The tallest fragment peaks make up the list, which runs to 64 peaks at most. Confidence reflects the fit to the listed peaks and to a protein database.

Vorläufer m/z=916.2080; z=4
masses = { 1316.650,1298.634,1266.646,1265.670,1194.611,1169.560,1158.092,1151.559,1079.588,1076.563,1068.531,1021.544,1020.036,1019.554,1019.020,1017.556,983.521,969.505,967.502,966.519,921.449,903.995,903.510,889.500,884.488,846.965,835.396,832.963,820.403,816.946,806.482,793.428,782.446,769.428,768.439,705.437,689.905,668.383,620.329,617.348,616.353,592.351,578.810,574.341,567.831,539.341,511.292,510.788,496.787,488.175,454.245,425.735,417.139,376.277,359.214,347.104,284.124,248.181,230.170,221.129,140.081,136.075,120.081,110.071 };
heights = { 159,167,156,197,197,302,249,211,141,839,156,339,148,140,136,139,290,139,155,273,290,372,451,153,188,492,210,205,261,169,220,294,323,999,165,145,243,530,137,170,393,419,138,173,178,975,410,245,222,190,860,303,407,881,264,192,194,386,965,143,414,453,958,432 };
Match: [TMT6plex]-ELSSFIDK[TMT6plex]GQELC[Carbamidomethyl]ADYSENTFTEYK[TMT6plex], probability 99%
Calculated mass: 3660.8114 Da; Precursor mass error: -2.3 ppm; Intensity explained: 48%; Bond coverage: 15 of 24; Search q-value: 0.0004; Protein match: Vitamin D-binding protein (GC, P02774)
Interpreted peaks: 120.081 immonium F, 136.075 immonium Y, 230.170 intact tag, 347.104 int C[Carbamidomethyl]AD, 359.214 b(1), 376.277 y(1), 539.341 y(2), 668.383 y(3), 689.905 b(8)^2, 769.428 y(4), 782.446 b(10)^2, 793.428 b(5), 846.965 b(11)^2, 903.510 b(12)^2, 983.521 b(13)^2, 1017.556 y(6), 1021.544 b(7), 1076.563 b(15)^2, 1158.092 b(16)^2

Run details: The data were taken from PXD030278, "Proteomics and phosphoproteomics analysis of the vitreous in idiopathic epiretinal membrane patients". The sample was sourced from Homo sapiens. Experimental condition: material: vitreous humor. Proteins were digested with trypsin. Spectra were acquired by HCD fragmentation; the instrument was Orbitrap Exploris 480.